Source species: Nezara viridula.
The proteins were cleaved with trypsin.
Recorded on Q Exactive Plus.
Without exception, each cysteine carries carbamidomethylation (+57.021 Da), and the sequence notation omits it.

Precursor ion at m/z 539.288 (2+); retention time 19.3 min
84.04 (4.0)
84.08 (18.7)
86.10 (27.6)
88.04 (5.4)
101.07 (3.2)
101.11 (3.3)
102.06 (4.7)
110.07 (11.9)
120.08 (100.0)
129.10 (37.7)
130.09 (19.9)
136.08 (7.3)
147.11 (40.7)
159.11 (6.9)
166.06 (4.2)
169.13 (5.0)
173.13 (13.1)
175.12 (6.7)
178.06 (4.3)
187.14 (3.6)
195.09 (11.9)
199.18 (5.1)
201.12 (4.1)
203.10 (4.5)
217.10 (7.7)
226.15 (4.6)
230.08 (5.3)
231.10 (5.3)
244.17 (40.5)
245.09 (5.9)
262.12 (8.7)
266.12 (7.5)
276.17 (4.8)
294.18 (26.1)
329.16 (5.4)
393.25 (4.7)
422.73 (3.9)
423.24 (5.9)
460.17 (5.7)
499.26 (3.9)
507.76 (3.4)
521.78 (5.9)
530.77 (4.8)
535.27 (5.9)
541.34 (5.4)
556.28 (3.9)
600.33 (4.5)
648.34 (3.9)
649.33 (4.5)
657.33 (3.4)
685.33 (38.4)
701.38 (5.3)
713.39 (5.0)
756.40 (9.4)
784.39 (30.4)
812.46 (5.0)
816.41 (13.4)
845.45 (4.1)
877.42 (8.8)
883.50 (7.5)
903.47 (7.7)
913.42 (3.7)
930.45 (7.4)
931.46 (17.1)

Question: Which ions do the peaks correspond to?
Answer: 147.11 is y1 +K, 294.18 is y2 +F, 393.25 is y3 +V, 329.16 is b3 +RGD, 499.26 is b5 +VA, 556.28 is b6 +G, 685.33 is b7 +E, 784.39 is b8 +V, 931.46 is b9 +F, 129.10 is y1-H2O, 130.09 is y1-NH3, 276.17 is y2-H2O, 657.33 is a7, 756.40 is a8, 903.47 is a9, 530.77 is precursor-NH3^2, 84.04 is immonium E-H2O, 84.08 is immonium K-NH3, 88.04 is immonium D, 101.11 is immonium K, 102.06 is immonium E, 120.08 is immonium F

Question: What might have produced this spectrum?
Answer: RGDVAGEVFK
Posterior probability: 99%

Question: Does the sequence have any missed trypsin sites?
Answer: The count is 1, after R1.